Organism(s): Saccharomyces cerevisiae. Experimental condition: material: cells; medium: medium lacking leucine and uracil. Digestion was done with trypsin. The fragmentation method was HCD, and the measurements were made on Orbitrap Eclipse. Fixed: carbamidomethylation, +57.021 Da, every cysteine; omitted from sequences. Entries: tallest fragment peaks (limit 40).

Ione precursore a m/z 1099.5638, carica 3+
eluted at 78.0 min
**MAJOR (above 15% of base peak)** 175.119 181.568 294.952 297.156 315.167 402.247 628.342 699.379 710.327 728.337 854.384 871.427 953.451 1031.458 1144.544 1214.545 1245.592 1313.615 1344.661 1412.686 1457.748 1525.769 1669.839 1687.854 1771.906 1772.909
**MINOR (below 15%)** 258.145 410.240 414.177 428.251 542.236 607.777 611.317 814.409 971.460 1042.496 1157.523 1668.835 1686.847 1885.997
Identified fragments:
y1	175.119
y3	402.247
y5	628.342
y6	699.379
y7	814.409
y8	871.427
y9	1031.458
y10	1144.544
y11	1245.592
y12	1344.661
y13	1457.748
y16	1771.906
b3	414.177
b4	542.236
b6	728.337
b9	971.460
b10	1042.496
b11	1157.523
b12	1214.545
b12(2+)	607.777
b13	1313.615
b14	1412.686
b15	1525.769
y5-17	611.317
b6-18	710.327
b8-18	854.384
b9-18	953.451
internal SK[Acetyl]	258.145
internal QSV-18	297.156
internal QSV	315.167
internal IGSK[Acetyl]	428.251
y16 13C	1772.909
Possible sequences:
1. EHFQSVGSVADGVVIGSK[Acetyl]IVTLCGDAPEGK[Acetyl]R: 0.90
Modifications: acetylation on K18 and acetylation on K30
Precursor mass error: +5.7 ppm
Intensity explained: 87%
Bond coverage: 21 of 30
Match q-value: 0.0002
From protein: Tryptophan synthase (TRP5, P00931)
Position in protein: 220-250
Neutral mass: 3295.670 Da
Residues whose order the peaks leave open: E1-F3, S5-V6, G7-V9, G16-K18, P27-E28, G29-K30